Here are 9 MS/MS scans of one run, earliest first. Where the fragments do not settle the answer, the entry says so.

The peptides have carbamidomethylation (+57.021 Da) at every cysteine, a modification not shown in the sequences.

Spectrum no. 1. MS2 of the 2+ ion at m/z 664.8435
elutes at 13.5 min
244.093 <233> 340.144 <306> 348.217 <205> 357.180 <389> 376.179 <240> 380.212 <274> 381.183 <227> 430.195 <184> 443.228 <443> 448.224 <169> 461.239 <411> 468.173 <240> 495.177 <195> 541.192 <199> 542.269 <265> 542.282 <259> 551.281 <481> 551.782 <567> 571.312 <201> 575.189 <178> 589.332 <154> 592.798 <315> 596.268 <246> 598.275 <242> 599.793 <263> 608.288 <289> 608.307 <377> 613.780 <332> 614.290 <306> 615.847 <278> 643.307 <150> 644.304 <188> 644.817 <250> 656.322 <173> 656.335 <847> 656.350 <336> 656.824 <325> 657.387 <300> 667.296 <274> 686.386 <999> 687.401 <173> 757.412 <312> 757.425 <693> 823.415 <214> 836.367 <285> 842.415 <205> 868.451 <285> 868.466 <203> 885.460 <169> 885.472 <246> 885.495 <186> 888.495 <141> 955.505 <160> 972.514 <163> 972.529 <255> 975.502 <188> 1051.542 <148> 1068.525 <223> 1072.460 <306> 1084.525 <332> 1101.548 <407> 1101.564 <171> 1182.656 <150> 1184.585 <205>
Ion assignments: none
Best candidate: none found

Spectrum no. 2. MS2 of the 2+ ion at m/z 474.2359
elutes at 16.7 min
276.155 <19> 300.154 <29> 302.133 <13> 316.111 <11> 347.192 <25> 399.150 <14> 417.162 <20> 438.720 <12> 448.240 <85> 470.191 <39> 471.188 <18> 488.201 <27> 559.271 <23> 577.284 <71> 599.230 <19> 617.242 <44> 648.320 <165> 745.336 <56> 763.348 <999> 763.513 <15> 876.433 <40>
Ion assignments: none
Best candidate: no confident match

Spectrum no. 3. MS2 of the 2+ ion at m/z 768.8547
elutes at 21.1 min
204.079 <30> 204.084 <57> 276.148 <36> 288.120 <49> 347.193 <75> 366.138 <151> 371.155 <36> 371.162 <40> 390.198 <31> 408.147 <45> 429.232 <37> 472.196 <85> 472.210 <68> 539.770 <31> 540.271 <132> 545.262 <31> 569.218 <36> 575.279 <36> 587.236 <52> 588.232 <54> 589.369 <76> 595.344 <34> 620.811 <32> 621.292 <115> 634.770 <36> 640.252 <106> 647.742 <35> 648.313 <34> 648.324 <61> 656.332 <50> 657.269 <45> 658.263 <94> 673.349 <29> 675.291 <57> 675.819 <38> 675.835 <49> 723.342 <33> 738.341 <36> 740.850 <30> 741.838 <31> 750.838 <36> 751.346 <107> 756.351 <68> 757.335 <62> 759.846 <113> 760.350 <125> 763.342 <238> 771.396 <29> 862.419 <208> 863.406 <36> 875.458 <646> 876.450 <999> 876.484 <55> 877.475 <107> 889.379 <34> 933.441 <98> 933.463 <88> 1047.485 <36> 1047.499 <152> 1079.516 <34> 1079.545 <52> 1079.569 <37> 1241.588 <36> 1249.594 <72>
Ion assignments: y3 +AEK 347.193; y6 +AET 648.324; y7 +D 763.342; y8 +V 862.419; y9 +A 933.463; y10 +N 1047.499; y12 +TT 1249.594; y13^2 +T 675.819; b3 +GET 288.120; b7 675.291; b9 +VD 889.379; b4-18 371.155; b5-18 472.210; b6-17 587.236; b7-17 658.263; b8-18 756.351; b8-17 757.335; precursor-18^2 759.846; precursor-17^2 760.350
Best candidate: GETTTNAVDAETAEK (moderate, 75%); else other (very weak, 25%)

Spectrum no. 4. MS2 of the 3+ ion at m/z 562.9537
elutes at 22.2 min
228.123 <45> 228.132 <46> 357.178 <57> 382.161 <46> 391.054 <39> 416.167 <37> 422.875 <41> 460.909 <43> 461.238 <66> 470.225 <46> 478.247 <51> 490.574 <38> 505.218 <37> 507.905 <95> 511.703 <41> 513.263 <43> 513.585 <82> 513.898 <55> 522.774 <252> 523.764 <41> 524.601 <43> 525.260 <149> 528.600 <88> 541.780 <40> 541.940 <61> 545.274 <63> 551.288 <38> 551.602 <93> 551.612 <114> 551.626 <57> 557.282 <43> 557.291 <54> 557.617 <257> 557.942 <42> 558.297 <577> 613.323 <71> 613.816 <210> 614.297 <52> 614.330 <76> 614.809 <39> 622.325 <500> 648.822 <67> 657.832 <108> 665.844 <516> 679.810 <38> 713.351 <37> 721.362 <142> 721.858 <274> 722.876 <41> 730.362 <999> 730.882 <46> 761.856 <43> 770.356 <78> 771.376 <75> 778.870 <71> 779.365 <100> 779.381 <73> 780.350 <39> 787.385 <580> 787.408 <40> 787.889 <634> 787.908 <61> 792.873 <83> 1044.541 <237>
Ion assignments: none
Best candidate: unidentified

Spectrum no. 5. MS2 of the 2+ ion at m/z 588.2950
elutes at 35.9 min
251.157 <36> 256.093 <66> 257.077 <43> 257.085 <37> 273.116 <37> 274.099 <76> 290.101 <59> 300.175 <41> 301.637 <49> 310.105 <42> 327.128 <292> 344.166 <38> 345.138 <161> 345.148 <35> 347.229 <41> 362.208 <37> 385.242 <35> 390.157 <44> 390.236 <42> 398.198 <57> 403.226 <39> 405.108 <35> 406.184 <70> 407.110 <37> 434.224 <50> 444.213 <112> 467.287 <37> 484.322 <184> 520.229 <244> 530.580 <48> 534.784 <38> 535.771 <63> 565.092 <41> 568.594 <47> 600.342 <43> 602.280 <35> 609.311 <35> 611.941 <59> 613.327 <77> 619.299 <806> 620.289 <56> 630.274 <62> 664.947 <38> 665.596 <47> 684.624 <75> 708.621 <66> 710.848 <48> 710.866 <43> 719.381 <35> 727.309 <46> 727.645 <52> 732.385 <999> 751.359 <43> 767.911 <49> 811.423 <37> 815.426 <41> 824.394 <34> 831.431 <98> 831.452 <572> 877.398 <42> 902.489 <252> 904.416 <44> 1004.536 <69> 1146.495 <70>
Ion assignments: y3 +CAR 406.184; y4 +N 520.229; y5 +V 619.299; y6 +I 732.385; y7 +V 831.452; y8 +A 902.489; b2 +(carb)-ET 274.099; b3 +A 345.138; b4 +V 444.213; y5-17 602.280; y5-17^2 301.637; b2-18 256.093; b3-18 327.128; internal TAVI 385.242
Best candidate: (carb)-ETAVIVNCAR (strong, 85%); else other (very weak, 15%)
Modified residues: carbamylation on the N-terminus
Taxon: Candidatus Lokiarchaeum

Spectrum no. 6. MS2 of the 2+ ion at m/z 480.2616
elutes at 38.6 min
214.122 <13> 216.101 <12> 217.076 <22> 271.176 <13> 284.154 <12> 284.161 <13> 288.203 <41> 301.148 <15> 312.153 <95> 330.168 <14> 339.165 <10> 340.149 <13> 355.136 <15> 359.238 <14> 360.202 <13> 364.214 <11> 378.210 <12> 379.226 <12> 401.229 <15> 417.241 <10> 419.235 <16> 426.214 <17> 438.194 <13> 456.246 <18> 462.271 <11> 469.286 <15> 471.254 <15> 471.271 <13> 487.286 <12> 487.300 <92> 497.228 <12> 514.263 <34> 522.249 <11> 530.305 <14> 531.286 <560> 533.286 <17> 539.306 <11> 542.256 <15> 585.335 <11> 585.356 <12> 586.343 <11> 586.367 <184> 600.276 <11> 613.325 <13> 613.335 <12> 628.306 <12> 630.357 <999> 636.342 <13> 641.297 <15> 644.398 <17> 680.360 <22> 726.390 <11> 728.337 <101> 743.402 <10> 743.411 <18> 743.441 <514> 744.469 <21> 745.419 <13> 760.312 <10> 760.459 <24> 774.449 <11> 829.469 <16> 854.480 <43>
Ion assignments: y2 +LR 288.203; y3 +A 359.238; y4 +Q 487.300; y5 +V 586.367; y7 +GW 829.469; b5 600.276; y2-17 271.176; y4-18 469.286; y6-17^2 378.210
Best candidate: EGWVQALR as its M+1 isotope (moderate, 80%); else other (very weak, 20%)

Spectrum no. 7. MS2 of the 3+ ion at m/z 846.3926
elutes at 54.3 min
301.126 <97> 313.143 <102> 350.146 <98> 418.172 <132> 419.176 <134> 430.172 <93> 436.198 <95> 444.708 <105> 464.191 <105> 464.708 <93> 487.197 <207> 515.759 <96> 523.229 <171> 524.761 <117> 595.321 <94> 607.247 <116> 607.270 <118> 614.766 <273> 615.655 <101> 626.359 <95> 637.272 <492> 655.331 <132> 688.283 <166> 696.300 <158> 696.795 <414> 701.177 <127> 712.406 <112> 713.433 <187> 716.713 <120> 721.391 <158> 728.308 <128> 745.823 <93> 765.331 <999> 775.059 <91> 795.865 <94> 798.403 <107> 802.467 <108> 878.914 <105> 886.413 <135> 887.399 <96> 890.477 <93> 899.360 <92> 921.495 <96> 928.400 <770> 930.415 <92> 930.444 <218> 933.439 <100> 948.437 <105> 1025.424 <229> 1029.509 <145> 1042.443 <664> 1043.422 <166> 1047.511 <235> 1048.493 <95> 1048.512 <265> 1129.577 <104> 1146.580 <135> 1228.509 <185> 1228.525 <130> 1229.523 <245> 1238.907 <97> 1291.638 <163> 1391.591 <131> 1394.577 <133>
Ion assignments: y3 +TCR 436.198; y4 +S 523.229; y5 +N 637.272; y6 +Q 765.331; y7 +Y 928.400; y7^2 464.708; y8 +N 1042.443; y9 +W 1228.509; y9^2 614.766; y10 +Y 1391.591; y10^2 696.300; y11^2 +V 745.823; b5 418.172; b11 948.437; b12 +V 1047.511; b13 +V 1146.580; y3-17 419.176; y8-17 1025.424; y14-18^2 886.413; b6-18 487.197; b11-18 930.444; b12-18 1029.509; b14-18 1291.638; internal YWN 464.191; b12+i 1048.512; y9+i 1229.523
Best candidate: GMGTASTAASIVVYWNYQNSTCR (very strong, 99%)
Modified residues: only the fixed ones
Taxon: Achromobacter lyticus
Peptide ends: one end was not made by the enzyme

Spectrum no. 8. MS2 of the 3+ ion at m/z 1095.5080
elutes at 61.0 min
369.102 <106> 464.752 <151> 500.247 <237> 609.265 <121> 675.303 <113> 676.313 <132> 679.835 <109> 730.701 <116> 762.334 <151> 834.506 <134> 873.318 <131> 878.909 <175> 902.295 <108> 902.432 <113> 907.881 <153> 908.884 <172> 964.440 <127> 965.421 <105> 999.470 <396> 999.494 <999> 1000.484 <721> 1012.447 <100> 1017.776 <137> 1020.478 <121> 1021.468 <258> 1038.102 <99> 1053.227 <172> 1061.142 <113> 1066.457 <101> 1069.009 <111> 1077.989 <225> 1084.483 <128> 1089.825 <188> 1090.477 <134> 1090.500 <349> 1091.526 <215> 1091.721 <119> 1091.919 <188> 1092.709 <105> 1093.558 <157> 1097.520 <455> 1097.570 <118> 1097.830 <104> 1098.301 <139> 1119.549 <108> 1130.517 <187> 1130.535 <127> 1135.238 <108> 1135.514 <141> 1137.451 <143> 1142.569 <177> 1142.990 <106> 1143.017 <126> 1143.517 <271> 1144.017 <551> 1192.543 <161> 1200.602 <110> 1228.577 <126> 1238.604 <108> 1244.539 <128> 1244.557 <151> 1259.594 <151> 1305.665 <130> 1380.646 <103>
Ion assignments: y5 675.303; y7 +NL 902.432; y8 +P 999.494; y8^2 500.247; y9 +M 1130.535; y10 +N 1244.557; b15^2 907.881; b16^2 +I 964.440; b18^2 +LN 1077.989; b19^2 +M 1143.517; b17-17^2 1012.447; precursor-17^3 1089.825; b19^2+i 1144.017
Best candidate: ADNNFNKEQQN(deam)AFYEILNMPNLNEEQR (very weak, 20%); else ADNN(deam)FNKEQQNAFYEILNMPNLNEEQR (very weak, 15%); else ADN(deam)NFNKEQQNAFYEILNMPNLNEEQR (very weak, 15%); else ADNNFN(deam)KEQQNAFYEILNMPNLNEEQR (very weak, 10%); else other (weak, 40%)

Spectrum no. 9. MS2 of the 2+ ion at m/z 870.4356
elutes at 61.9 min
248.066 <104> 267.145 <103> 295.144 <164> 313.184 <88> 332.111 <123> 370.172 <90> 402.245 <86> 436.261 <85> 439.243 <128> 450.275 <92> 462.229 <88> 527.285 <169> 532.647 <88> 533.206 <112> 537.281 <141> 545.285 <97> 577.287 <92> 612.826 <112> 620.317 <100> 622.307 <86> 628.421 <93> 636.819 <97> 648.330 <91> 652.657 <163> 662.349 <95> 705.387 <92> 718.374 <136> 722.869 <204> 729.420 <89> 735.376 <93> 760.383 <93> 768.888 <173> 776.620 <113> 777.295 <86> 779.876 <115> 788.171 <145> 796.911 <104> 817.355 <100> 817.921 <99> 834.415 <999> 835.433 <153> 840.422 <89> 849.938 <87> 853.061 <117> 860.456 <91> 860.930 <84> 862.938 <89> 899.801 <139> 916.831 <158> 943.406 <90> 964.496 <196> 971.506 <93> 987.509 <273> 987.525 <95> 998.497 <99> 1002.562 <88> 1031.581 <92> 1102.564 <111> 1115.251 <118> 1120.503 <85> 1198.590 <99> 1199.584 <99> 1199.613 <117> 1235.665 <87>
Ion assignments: y3 +EWK 462.229; y5 +SI 662.349; y8 +PID 987.509; y12^2 722.869; b2 +FF 295.144; b5-18 620.317; a2 267.145; precursor-18^2 860.930
Best candidate: FFLETNPIDSIEWK as its M+1 isotope (moderate, 65%); else FFLETN(deam)PIDSIEWK (very weak, 5%); else other (very weak, 30%)

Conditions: This sample is of Candidatus Lokiarchaeum ossiferum origin. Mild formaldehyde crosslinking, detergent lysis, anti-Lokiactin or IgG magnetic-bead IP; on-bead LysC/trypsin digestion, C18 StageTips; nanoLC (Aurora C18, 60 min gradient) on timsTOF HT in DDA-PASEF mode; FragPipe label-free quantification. Recorded for this sample: material: formaldehyde-crosslinked cell lysate; treatment: IgG beads (control); extract: immunoprecipitation, on-bead digest. Protein digestion was performed with trypsin. For these measurements the instrument was timsTOF HT.